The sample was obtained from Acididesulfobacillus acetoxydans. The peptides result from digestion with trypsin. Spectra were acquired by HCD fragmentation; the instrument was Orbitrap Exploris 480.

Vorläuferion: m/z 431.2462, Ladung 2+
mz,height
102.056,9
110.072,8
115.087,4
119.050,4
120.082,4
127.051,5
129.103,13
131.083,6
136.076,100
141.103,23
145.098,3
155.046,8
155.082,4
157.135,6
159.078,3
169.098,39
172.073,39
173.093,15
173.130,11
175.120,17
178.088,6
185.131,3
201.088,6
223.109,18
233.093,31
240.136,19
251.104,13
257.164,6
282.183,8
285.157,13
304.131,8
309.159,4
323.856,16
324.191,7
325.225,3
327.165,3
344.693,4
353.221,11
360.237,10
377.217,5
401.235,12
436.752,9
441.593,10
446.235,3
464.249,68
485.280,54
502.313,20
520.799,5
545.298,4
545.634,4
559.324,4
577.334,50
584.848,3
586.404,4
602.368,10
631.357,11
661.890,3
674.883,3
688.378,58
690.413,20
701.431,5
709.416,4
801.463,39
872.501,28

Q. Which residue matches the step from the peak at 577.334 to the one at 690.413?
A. The distance between the peaks is 113.079, which fits the residue mass of leucine or isoleucine (L/I), 113.084.

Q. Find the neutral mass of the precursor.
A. Neutral mass = 2 × (m/z − 1.00728) = 860.478 Da.

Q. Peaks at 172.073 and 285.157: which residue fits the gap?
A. A residue mass of 113.084, that of leucine or isoleucine (L/I), matches the observed gap of 113.084.

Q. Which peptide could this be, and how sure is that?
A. GNLLSTTR
Posterior probability: 0.99

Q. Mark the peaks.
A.
y1 175.120
y3 377.217
y4 464.249
y5 577.334
y6 690.413
b2 172.073
b3 285.157
b5 485.280
y4-H2O 446.235
y5-H2O 559.324
b2-NH3 155.046
a3 257.164
Further peaks fit a co-eluting peptide: YSAPALGEAAGKR [z=3] - b2 251.104, y3 360.237, y5 502.313, y6 631.357, y7 688.378, y8 801.463, y9 872.501